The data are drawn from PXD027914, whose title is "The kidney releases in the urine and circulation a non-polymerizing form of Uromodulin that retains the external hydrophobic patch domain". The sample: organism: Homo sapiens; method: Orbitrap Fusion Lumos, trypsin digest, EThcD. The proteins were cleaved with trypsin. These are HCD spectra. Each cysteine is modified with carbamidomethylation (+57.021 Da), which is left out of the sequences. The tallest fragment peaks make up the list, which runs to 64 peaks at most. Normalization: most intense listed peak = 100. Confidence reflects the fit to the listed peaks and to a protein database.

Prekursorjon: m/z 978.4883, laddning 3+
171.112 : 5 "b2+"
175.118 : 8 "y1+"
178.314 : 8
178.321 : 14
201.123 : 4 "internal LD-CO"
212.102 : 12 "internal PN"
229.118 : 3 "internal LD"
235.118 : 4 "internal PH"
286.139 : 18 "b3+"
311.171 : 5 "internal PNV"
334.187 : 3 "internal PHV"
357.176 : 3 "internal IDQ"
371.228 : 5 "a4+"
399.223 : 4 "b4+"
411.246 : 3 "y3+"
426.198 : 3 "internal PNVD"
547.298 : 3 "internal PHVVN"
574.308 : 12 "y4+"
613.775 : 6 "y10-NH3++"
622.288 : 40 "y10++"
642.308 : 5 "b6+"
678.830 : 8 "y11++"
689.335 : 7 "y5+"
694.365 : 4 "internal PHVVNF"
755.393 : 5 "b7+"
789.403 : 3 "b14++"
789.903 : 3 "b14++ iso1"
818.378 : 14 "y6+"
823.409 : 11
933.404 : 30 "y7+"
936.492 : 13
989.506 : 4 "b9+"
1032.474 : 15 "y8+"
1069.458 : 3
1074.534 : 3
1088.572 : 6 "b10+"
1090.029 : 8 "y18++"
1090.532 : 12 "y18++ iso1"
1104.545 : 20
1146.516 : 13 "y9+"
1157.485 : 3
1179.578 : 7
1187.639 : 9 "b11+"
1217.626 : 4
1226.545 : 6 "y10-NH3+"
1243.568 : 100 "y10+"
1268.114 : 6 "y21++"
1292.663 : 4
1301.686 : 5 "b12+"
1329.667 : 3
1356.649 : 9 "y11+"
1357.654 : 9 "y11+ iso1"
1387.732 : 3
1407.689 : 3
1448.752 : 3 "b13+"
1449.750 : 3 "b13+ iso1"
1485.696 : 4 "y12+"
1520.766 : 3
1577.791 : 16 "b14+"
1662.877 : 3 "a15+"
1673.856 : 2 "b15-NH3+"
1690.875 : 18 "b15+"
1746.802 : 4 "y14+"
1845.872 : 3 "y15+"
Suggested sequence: GLDIDQLPHVVNFELPNVDEDYVHR
ID confidence: very strong
Other possibilities: none close
Modified residues: none | Theoretical neutral mass: 2932.4355 Da | Matched intensity: 83% | Cleavages seen: 20 of 24 | Order taken from the database: G1-L2, D5-Q6, P8-H9, V23-H24